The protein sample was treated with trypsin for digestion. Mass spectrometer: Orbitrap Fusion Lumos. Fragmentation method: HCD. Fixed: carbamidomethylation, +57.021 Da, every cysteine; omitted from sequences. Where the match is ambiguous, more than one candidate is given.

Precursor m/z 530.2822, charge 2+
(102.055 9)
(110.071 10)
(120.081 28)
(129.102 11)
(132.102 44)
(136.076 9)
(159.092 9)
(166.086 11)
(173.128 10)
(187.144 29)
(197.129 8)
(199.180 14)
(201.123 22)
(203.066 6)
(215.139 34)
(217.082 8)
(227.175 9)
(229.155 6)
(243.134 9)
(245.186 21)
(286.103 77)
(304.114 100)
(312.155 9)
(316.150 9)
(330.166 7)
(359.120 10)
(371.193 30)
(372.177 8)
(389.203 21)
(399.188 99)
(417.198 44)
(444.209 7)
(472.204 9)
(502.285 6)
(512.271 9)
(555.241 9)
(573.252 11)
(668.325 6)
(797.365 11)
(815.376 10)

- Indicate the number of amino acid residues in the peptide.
  Length: 9 residues.

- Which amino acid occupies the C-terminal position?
  Residue: leucine or isoleucine (L/I).

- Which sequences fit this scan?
  TLNDELEII 0.99

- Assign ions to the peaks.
  102.055 = immonium E; 132.102 = y1; 187.144 = a2; 197.129 = b2-H2O; 215.139 = b2; 227.175 = y2-H2O; 245.186 = y2; 312.155 = b3-NH3; 359.120 = internal NDE; 372.177 = internal ELE; 444.209 = b4; 472.204 = internal LNDE; 555.241 = b5-H2O; 573.252 = b5; 668.325 = b6-H2O; 797.365 = b7-H2O; 815.376 = b7

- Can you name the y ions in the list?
  y1 and y2.

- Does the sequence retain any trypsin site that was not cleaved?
  Missed sites: 0.